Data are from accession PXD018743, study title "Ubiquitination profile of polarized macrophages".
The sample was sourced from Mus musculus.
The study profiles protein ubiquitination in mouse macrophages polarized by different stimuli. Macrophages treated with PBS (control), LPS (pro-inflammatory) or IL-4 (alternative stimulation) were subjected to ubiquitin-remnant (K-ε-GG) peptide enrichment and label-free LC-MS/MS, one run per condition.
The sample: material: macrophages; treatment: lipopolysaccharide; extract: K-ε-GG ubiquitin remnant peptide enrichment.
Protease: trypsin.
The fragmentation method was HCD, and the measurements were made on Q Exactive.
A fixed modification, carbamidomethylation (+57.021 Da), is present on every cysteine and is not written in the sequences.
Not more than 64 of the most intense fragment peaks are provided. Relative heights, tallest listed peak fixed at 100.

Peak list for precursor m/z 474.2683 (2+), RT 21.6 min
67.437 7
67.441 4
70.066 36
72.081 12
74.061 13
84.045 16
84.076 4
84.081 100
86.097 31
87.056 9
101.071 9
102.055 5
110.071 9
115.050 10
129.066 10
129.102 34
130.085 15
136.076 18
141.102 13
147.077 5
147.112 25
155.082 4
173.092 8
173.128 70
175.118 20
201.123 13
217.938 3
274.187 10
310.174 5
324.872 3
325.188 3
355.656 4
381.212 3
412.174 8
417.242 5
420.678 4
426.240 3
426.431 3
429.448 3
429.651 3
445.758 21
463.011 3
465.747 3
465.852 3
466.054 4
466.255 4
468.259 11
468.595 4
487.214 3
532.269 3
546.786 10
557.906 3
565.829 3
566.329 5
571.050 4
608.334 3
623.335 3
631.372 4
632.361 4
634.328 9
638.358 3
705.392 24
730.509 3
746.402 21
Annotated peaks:
immonium P 70.066
immonium V 72.081
immonium Q-NH3 84.045
immonium K-NH3 84.081
immonium Q 101.071
y1-H2O 129.102
y1-NH3 130.085
immonium Y 136.076
y1 147.112
y2 310.174
int. PQV 325.188
y3 381.212
parent-NH3++ 465.747
b3 468.259
y5 608.334
b5 638.358
y6 705.392
Best hit: K[GG]PQVAYK (confidence 99%)
Modified residues: a diglycine remnant of ubiquitin on K1
Molecular formula: C43H70N12O12
Error: -1.7 ppm
Intensity explained: 45%
Bond coverage: 6 of 6
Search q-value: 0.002
Protein's organism: Mus musculus
Order not shown by the fragments: none